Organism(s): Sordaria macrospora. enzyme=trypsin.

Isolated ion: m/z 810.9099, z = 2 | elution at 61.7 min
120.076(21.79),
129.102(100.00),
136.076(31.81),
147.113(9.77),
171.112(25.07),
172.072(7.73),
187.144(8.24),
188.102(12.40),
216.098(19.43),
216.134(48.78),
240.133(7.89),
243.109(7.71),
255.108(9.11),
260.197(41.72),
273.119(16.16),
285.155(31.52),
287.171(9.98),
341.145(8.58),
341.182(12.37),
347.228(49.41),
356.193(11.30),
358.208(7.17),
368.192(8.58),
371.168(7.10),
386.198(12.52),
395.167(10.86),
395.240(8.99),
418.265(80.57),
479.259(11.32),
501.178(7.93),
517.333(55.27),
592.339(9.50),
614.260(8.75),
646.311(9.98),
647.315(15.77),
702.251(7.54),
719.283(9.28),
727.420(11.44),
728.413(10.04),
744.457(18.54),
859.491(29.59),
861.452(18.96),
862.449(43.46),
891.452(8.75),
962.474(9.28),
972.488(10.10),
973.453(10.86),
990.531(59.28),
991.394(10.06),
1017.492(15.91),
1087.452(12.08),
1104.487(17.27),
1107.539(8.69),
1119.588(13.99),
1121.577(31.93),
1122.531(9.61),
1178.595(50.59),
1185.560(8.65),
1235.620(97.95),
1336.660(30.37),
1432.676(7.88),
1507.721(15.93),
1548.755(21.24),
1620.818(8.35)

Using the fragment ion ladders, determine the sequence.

The precursor is at m/z 810.9099, its charge is 2+, and its neutral mass is 1619.805 Da.

Reading from the C-terminal end, the y series starts at water plus a proton (19.018):
y2 260.197: +241.179 = a mass that would fit K + L/I
y3 347.228: +87.031 = S
y4 418.265: +71.037 = A
y5 517.333: +99.068 = V
y7 744.457: +227.124 = a mass that would fit A + R, or L/I + N, or Q + V
y8 859.491: +115.034 = D
y9 990.531: +131.040 = M
y10 1121.577: +131.046 = M
y11 1178.595: +57.018 = G
y12 1235.620: +57.025 = G
y13 1336.660: +101.040 = T
y15 1507.721: +171.061 = a mass that would fit G + N
Delta mass, final y ion to intact peptide (MH+): 113.09 = L/I

b series, N-terminal end first, starting from the mass of a proton (1.007):
b2 171.112: +170.105 = a mass that would fit A + V, or G + L/I
b3 285.155: +114.043 = N
b4 386.198: +101.043 = T
b 991.394: +605.196 = a gap that this step does not resolve
b 1104.487: +113.093 = L/I

The complement of y 1507.721 lies 57.01 from b 171.112: G
The complement of y 744.457 lies 114.03 from b 991.394: N

Result: LGNTGGMMDNLVAS<241.179>, incomplete where a mass is shown. Read L as L or I.

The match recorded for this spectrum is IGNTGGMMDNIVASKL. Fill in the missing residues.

Gap 241.179 -> KL (241.179)
The peptide's calculated mass is 1619.801 Da.

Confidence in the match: confident, 99%
Fragment assignments: b_2 at 171.112, internal GN at 172.072, internal NT-CO at 188.102, internal NT at 216.098, internal SK at 216.134, internal GNT-H2O at 255.108, y_2 at 260.197, internal GNT at 273.119, b_3 at 285.155, internal ASK at 287.171, y_3 at 347.228, a_4 at 358.208, b_4-H2O at 368.192, b_4 at 386.198, y_4 at 418.265, y_5 at 517.333, b_7-NH3 at 614.260, y_7 at 744.457, y_8 at 859.491, y_9 at 990.531, b_10 at 991.394, b_11-NH3 at 1087.452, b_11 at 1104.487, y_10 at 1121.577, y_11 at 1178.595, y_12 at 1235.620, y_13 at 1336.660, y_14-H2O at 1432.676, y_15 at 1507.721